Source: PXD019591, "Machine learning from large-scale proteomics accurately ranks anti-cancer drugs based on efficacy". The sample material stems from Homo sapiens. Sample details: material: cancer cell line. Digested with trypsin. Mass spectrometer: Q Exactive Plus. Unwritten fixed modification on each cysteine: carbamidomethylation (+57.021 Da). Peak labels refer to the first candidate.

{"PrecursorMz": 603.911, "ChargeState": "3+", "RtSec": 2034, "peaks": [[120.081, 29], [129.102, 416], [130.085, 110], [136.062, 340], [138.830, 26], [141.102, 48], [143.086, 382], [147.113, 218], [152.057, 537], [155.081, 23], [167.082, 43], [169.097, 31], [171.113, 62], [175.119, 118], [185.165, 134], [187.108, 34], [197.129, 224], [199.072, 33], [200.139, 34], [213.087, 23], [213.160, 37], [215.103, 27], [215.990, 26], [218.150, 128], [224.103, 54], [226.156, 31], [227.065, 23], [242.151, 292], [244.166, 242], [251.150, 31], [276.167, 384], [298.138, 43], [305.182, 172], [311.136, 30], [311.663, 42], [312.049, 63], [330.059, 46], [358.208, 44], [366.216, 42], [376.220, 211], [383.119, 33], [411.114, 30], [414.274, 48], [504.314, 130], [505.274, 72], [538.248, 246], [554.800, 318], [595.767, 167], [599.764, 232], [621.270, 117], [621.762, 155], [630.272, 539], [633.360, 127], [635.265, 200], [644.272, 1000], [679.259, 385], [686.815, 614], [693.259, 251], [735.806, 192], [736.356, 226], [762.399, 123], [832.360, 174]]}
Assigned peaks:
y1+ +K 147.113
y2+ +A 218.150
y3+ +S 305.182
y4+ +A 376.220
y5+ +K 504.314
y6+ +E 633.360
y7+ +E 762.399
b3+ +AAV 242.151
y1-H2O+ 129.102
y1-NH3+ 130.085
y2-H2O+ 200.139
y4-H2O+ 358.208
y10-H3PO4++ 538.248
y11-H3PO4++ 595.767
y12-H3PO4++ 679.259
y13-H3PO4++ 735.806
Call: AAVLS(+79.97)DS(+79.97)EDEEKASAK
How sure: 99%
Formula: C67H114N18O36P2; Theoretical neutral mass: 1808.7118 Da; Backbone bonds with an ion: 8 of 15; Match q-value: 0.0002; Protein: Protein IWS1 homolog (IWS1, Q96ST2); Residues: 394-409; Species: Homo sapiens; Order taken from the database: A1-V3, L4-D9